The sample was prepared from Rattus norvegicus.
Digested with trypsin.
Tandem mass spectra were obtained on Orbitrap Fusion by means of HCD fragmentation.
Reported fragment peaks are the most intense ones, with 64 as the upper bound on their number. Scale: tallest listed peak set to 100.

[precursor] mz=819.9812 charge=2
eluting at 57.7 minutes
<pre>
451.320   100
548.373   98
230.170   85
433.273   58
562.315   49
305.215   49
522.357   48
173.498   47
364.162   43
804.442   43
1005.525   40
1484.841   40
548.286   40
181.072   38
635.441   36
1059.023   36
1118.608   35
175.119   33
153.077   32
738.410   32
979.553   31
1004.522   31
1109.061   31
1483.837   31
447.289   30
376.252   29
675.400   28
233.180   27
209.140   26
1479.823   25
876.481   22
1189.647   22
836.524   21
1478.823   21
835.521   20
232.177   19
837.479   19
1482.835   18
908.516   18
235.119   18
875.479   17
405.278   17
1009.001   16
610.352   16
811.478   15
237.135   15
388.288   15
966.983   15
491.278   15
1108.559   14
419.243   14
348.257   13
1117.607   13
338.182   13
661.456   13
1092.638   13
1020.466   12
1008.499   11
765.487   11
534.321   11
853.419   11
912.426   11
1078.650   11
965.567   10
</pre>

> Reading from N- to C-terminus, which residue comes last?
Lysine, i.e. K.

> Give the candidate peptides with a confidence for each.
1. (+304.21)-QELEAELAK(+304.21) (almost certain)

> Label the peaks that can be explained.
305.215,intact tag
405.278,a1
433.273,b1
451.320,y1
522.357,y2
534.321,a2
562.315,b2
635.441,y3
675.400,b3
804.442,b4
835.521,y5
836.524,y5 isotope
875.479,b5
1004.522,b6
1117.607,b7

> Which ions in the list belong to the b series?
b1, b2, b3, b4, b5, b6 and b7.

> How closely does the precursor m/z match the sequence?
Calculated m/z: 819.9815; error: -0.4 ppm.

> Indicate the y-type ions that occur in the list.
y1, y2, y3 and y5.

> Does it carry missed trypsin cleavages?
Count: 0.